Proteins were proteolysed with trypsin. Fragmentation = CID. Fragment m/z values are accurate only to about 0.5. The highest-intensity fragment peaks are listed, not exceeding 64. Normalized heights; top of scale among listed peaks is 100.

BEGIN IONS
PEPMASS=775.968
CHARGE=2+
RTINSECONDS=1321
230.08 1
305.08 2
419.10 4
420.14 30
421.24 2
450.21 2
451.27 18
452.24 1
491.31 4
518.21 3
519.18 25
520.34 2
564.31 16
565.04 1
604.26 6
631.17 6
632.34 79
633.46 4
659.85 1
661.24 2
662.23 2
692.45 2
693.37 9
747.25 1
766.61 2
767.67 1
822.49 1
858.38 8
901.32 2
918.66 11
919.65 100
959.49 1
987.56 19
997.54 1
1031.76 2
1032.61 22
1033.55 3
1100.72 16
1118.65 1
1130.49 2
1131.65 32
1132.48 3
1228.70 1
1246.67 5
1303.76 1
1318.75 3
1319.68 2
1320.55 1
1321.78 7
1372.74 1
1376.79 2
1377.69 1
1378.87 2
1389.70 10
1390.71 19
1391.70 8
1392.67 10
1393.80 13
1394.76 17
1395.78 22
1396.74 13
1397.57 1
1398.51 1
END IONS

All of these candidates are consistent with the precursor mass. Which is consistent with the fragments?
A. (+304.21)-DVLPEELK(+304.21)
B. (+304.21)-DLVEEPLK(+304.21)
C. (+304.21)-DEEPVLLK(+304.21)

Which one? A, (+304.21)-DVLPEELK(+304.21).

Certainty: confident, 99%
Peak assignments:
420.14: b1
421.24: b1 13C
451.27: y1
452.24: y1 13C
491.31: a2
519.18: b2
520.34: b2 13C
564.31: y2
604.26: a3
632.34: b3
633.46: b3 13C
693.37: y3
858.38: b5
919.65: y5
987.56: b6
1032.61: y6
1033.55: y6 13C
1100.72: b7
1131.65: y7
1132.48: y7 13C